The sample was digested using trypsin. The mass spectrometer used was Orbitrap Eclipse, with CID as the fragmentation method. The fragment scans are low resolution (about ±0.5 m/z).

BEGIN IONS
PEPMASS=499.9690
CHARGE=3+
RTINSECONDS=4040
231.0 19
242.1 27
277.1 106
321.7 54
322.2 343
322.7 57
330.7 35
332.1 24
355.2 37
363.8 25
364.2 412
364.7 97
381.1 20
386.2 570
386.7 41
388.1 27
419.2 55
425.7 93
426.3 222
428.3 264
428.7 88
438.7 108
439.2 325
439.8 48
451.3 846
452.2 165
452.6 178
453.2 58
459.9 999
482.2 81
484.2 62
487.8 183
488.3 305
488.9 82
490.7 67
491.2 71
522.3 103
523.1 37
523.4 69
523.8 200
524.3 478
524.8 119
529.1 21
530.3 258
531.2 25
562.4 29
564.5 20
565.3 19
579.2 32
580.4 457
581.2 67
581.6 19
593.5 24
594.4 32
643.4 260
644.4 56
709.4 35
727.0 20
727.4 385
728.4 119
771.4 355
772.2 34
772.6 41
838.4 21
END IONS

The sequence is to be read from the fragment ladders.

The precursor ion at m/z 499.9690 carries charge 3+, so its neutral mass is 1496.885 Da.

Start at 19.018 (water plus a proton) and follow the y series from the C-terminus:
y1 451.3: +432.3 = K(+304.21)
y2 580.4: +129.1 = E
y3 727.4: +147.0 = F
From the last y ion to the whole peptide (MH+): 770.5 = an open gap

Start at 1.007 (a proton) and follow the b series from the N-terminus:
b? 530.3: +529.3 = a gap, perhaps P + Q, after taking off the terminal +304.21
b? 643.4: +113.1 = L/I
b? 771.4: +128.0 = Q
From the final b ion to the whole peptide (MH+ minus water): 708.5 = an open gap

Partial sequence: [gap 529.3]LQFEK[TMTpro]. I and L are not distinguished.

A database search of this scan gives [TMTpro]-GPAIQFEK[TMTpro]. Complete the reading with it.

[TMTpro]-GPA accounts for the 529.3 gap (calc. 529.318).
The whole peptide comes to 1496.885 Da, against 1496.885 measured.

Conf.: 0.99
Fragment ions: b4++ 322.2 | y3++ 364.2 | b5++ 386.2 | y4++ 428.3 | y1 451.3 | y1 iso1 452.2 | b6++ 459.9 | b7++ 524.3 | b3 530.3 | b3 iso1 531.2 | y2-H2O 562.4 | y2 580.4 | y2 iso1 581.2 | b4 643.4 | b4 iso1 644.4 | y3-H2O 709.4 | y3 727.4 | y3 iso1 728.4 | b5 771.4 | b5 iso1 772.2